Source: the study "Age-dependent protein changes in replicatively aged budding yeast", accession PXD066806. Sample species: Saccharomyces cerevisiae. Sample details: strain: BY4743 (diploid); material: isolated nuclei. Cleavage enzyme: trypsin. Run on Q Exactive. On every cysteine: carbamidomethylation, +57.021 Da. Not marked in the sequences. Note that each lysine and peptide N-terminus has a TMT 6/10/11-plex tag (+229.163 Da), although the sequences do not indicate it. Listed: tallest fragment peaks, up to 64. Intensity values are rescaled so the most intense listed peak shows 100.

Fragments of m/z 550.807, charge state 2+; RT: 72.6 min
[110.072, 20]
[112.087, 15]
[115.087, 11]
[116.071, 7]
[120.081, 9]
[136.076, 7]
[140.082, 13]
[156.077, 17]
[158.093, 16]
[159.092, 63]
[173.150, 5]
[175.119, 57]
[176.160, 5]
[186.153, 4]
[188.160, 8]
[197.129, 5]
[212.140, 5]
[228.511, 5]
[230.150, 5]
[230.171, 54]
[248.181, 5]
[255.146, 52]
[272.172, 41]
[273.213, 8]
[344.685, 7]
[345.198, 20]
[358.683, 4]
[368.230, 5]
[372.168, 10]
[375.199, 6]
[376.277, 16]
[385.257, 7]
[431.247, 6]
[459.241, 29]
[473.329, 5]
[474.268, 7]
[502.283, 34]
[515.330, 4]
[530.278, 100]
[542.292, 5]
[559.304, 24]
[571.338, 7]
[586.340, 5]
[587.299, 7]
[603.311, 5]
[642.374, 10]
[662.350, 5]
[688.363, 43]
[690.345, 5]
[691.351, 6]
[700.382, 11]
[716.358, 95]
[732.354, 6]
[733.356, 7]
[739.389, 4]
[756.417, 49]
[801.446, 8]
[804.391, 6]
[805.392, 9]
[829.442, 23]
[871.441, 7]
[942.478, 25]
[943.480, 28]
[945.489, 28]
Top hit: DNAWIPR
ID confidence: low
Also possible: DNAWLPR, low
Leucine and isoleucine cannot be told apart here.
Labelled peaks (best match): imm. R-17 = 112.09; y1-17 = 158.09; imm. W = 159.09; y1 = 175.12; intact tag = 230.17; y2-17 = 255.15; y2 = 272.17; b1 = 345.20; y3-17 = 368.23; internal NAW = 372.17; y3 = 385.26; a2 = 431.25; b2 = 459.24; a3 = 502.28; b3 = 530.28; p-17^2 = 542.29; y4 = 571.34; y5 = 642.37; a4 = 688.36; b4 = 716.36; y6-17 = 739.39; y6 = 756.42; a5 = 801.45; b5 = 829.44